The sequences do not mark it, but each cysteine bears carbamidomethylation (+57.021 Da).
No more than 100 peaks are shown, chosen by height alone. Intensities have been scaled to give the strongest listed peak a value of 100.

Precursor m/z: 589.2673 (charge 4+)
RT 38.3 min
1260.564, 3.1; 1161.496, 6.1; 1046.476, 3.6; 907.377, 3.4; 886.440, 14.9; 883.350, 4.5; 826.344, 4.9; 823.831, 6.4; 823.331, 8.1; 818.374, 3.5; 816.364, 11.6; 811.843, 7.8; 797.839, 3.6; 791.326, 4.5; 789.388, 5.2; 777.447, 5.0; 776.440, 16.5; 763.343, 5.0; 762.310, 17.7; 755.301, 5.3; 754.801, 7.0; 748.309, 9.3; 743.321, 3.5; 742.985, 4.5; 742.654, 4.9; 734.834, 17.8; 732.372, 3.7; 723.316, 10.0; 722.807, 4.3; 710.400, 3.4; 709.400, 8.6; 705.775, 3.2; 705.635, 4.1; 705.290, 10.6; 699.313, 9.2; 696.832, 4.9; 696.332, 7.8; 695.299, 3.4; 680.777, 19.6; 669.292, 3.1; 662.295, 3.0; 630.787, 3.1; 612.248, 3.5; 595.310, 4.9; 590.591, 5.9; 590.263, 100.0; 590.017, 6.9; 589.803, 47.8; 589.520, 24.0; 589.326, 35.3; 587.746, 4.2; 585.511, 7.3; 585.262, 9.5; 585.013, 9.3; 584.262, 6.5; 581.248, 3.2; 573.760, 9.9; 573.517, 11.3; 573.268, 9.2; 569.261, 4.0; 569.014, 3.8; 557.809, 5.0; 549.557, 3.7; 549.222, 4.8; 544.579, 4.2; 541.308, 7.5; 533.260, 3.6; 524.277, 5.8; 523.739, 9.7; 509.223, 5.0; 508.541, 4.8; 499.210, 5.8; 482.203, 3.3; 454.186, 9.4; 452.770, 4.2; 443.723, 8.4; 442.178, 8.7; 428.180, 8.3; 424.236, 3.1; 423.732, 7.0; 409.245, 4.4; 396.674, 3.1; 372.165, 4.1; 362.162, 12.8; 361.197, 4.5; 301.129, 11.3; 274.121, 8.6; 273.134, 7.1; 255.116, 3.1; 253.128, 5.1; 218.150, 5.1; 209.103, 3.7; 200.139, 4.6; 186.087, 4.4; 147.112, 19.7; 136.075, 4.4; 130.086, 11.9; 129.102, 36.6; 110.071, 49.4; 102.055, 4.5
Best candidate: KANINPAHVDSEDHMESNM[+15.9949]AK (90%); alternatively KANINPAHVDSEDHM[+15.9949]ESNMAK (10%)
Modifications: oxidation on M19
Molecular formula: C95H152N30O36S2
Precursor error: -1.1 ppm
Bonds covered: 10 of 20
Protein's organism: Bacteroides intestinalis
Residues the ladder does not order: N3-N5, P6-A7, V9-D13, E16-M19
Ions assigned, taking the likeliest candidate: 147.112 -> y1, 218.150 -> y2, 695.299 -> y6, 826.344 -> y7, 482.203 -> y8++, 754.801 -> y13++, 823.331 -> y14++, 549.222 -> y14+++, 907.377 -> y16++, 742.654 -> y20+++, 200.139 -> b2, 541.308 -> b5, 709.400 -> b7, 423.732 -> b8++, 696.332 -> b13++, 129.102 -> y1-H2O, 130.086 -> y1-NH3, 722.807 -> y13-CH4SO++, 524.277 -> b5-NH3, 573.268 -> prec-CH4SO++++, 585.013 -> prec-NH3++++, 102.055 -> E immonium, 110.071 -> H immonium, 424.236 -> b8++ iso1, 549.557 -> y14+++ iso1, 573.517 -> prec-CH4SO++++ iso1, 585.262 -> prec-NH3++++ iso1, 585.511 -> prec-NH3++++ iso2, 696.832 -> b13++ iso1, 710.400 -> b7 iso1, 742.985 -> y20+++ iso1, 743.321 -> y20+++ iso2, 755.301 -> y13++ iso1, 823.831 -> y14++ iso1

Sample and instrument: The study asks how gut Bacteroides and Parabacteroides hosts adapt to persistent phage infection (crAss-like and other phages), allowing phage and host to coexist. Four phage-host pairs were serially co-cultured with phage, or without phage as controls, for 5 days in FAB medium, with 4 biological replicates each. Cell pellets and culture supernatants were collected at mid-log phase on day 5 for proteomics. Proteins were digested with trypsin. The fragmentation method was HCD, and the measurements were made on Orbitrap Exploris 480.